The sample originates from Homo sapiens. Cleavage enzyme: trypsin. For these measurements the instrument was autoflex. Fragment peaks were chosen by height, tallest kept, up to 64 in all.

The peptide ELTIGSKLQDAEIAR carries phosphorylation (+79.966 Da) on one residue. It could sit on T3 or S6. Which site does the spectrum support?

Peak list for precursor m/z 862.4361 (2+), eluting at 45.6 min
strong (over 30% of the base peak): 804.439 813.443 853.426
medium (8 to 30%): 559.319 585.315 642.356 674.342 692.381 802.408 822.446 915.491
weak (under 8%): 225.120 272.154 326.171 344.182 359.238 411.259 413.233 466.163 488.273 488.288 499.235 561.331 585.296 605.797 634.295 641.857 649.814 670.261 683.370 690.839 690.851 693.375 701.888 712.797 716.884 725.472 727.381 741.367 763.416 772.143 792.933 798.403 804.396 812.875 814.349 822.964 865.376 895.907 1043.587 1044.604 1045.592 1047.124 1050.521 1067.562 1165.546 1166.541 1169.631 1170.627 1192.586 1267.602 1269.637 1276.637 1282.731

The observation of b3 at 344.182, y11++ at 634.295 and y11 at 1267.602 is consistent with S6 and inconsistent with T3. S6 is the modified position, so the peptide reads ELTIGS(ph)KLQDAEIAR.

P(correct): 99%
Fragment annotation: 813.443 -> prec-H3PO4++ | 853.426 -> prec-H2O++ | 559.319 -> y5 | 692.381 -> y13-H3PO4++ | 915.491 -> y8 | 674.342 -> y6 | 585.315 -> y11-H3PO4++ | 802.408 -> y7 | 741.367 -> y13++ | 1043.587 -> y9 | 1170.627 -> y11-H3PO4 M+1 | 1169.631 -> y11-H3PO4 | 641.857 -> y12-H3PO4++ | 1267.602 -> y11 | 344.182 -> b3 | 359.238 -> y3 | 488.288 -> y4 | 1166.541 -> b10 M+1 | 326.171 -> b3-H2O | 1165.546 -> b10 | 1067.562 -> b10-H3PO4 | 634.295 -> y11++ | 690.851 -> y12++ | 225.120 -> b2-H2O | 1192.586 -> y10-H2O | 1282.731 -> y12-H3PO4 | 605.797 -> y10++ | 1050.521 -> b9